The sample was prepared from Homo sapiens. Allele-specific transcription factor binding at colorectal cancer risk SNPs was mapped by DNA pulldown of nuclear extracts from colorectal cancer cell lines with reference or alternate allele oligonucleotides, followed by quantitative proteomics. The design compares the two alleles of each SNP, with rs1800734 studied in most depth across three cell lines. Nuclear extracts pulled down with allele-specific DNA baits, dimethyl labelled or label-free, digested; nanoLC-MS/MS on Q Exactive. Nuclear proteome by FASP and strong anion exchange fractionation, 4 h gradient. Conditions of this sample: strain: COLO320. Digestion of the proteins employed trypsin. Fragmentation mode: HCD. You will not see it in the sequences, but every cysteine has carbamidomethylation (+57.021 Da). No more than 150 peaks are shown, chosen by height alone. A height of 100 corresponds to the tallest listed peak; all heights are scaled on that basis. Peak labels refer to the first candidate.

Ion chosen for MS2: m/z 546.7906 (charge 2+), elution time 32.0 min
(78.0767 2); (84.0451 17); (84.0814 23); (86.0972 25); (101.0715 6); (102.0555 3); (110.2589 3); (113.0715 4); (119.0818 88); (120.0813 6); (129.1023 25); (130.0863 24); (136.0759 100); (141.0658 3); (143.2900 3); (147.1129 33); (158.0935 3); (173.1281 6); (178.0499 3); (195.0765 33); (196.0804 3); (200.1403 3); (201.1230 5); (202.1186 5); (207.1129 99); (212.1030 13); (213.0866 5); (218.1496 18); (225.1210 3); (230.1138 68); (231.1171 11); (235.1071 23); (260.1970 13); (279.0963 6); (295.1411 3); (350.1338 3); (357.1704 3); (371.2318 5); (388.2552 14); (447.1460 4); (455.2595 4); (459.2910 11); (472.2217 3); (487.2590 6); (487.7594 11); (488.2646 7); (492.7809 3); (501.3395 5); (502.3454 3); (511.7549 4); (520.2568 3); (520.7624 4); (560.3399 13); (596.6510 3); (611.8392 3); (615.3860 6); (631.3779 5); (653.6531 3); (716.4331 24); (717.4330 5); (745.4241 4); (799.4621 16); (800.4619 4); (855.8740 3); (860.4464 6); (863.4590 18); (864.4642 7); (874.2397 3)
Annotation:
ion	m/z
y1	147.1129
y2	260.1970
y3	388.2552
y4	501.3395
y5	615.3860
y6	716.4331
y7	863.4590
b2	230.1138
y1-H2O	129.1023
y1-NH3	130.0863
y3-NH3	371.2318
y7-CH4SO	799.4621
y8-H2O^2	487.2590
b2-H2O	212.1030
b2-NH3	213.0866
a2	202.1186
Q-NH3 immonium	84.0451
K-NH3 immonium	84.0814
L/I immonium	86.0972
Q immonium	101.0715
b2 M+1	231.1171
y4 M+1	502.3454
y6 M+1	717.4330
y7-CH4SO M+1	800.4619
y7 M+1	864.4642
Interpretation: TQM(ox)TNLQLK (secure, 99%)
Modifications: oxidation on M3
Precursor error: +2.0 ppm
Cleavages seen: 7 of 8
Neutral mass: 1091.567 Da